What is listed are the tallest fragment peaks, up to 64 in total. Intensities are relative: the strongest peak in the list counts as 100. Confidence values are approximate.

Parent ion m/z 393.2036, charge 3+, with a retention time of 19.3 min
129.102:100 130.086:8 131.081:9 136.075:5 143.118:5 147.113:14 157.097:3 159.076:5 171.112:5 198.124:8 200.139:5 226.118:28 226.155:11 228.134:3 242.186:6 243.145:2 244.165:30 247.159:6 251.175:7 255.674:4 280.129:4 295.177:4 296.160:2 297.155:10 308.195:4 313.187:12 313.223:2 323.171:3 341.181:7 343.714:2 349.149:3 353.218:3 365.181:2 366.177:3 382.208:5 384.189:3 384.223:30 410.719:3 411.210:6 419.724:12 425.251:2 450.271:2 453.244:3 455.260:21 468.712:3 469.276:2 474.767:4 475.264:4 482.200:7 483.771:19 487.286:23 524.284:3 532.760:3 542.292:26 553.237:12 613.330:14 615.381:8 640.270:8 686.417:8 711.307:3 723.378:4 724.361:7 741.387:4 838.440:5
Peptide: LKPQASAAS(+79.97)PK
Chance of being right: 0.80
Precursor neutral mass: 1176.589 Da
Explained peaks:
y1-H2O+ 129.102
y1-NH3+ 130.086
AS-CO internal 131.081
y1+ 147.113
y3-H3PO4++ 157.097
AS internal 159.076
PQ-CO internal 198.124
PQ internal 226.118
y2-H2O+ 226.155
y5-H3PO4++ 228.134
b2+ 242.186
y2+ 244.165
PQA internal 297.155
b6++ 313.187
PQAS internal 384.189
b8++ 384.223
y9-H3PO4++ 419.724
KPQA internal 425.251
b4-NH3+ 450.271
y5-H3PO4+ 455.260
y9++ 468.712
y4+ 482.200
y10-H3PO4++ 483.771
y10++ 532.760
y6-H3PO4+ 542.292
y5+ 553.237
y7-H3PO4+ 613.330
y6+ 640.270
y7+ 711.307
y8-H3PO4+ 741.387
y9-H3PO4+ 838.440

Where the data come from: The sample material stems from Marchantia polymorpha. Enzymatic digestion was performed using trypsin. Instrument: Orbitrap Exploris 480 (fragmentation by HCD).